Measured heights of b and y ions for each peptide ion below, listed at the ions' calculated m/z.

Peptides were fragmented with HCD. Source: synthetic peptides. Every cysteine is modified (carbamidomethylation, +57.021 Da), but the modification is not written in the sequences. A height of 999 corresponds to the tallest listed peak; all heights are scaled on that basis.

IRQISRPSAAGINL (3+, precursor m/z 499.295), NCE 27
132.102	120	y1
246.145	90	y2
505.299	40	b9^2
540.817	100	b10^2
569.328	999	b11^2
625.870	589	b12^2
682.891	579	b13^2

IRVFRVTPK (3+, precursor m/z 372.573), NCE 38
147.113	200	y1
244.166	110	y2
270.192	130	b2
336.719	999	b5^2
369.261	70	b3
386.253	60	b6^2
436.777	110	b7^2
516.329	100	b4
672.430	20	b5

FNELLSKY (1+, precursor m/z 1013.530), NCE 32
262.119	90	b2
310.176	170	y2
391.161	999	b3
397.208	230	y3
504.245	490	b4
510.292	140	y4
617.329	90	b5
623.376	60	y5
704.361	40	b6
832.456	20	b7

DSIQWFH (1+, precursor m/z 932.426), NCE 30
156.077	999	y1
203.066	60	b2
303.145	859	y2
316.150	280	b3
444.209	539	b4
489.224	460	y3
617.283	100	y4
630.288	380	b5
730.367	60	y5
777.357	130	b6
817.399	90	y6

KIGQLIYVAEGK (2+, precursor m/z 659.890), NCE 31
147.113	411	y1
204.134	646	y2
242.186	162	b2
299.208	29	b3
333.177	264	y3
404.214	426	y4
427.266	15	b4
503.282	235	y5
540.350	118	b5
653.434	191	b6
666.346	485	y6
779.430	308	y7
816.498	191	b7
892.514	235	y8
915.566	206	b8
986.603	132	b9
1020.572	73	y9
1077.594	999	y10
1115.646	191	b10
1172.667	29	b11
1190.678	323	y11

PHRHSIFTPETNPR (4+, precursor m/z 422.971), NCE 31
136.589	44	y2^2
175.119	455	y1
244.135	33	y4^2
264.643	22	b4^2
272.172	943	y2
308.159	300	b5^2
308.656	78	y5^2
326.175	22	b8^3
357.182	111	y6^2
364.701	500	b6^2
386.215	400	y3
391.220	55	b3
438.235	766	b7^2
487.262	977	y4
488.759	999	b8^2
528.279	78	b4
537.286	33	b9^2
537.783	11	y9^2
581.299	111	y10^2
601.807	111	b10^2
615.311	89	b5
616.305	189	y5
713.358	100	y6
728.395	111	b6
875.464	67	b7
976.511	33	b8

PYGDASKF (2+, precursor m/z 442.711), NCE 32
166.086	679	y1
261.123	599	b2
294.181	769	y2
318.145	230	b3
381.213	450	y3
433.172	719	b4
452.250	410	y4
504.209	180	b5
567.277	60	y5
591.241	150	b6
624.299	989	y6
719.336	80	b7
787.362	999	y7

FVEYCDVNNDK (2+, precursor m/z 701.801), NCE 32
147.113	60	y1
247.144	999	b2
262.140	110	y2
376.183	529	y3
432.679	80	y7^2
490.226	629	y4
514.211	50	y8^2
539.250	20	b4
589.294	360	y5
704.321	450	y6
814.308	10	b6
864.352	599	y7
1027.415	639	y8
1156.458	729	y9
1255.526	70	y10

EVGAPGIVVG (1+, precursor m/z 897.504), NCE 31
274.176	60	y3
286.140	130	b3
357.177	170	b4
511.251	90	b6
541.334	999	y6
612.372	50	y7
624.335	330	b7
723.404	240	b8
822.472	50	b9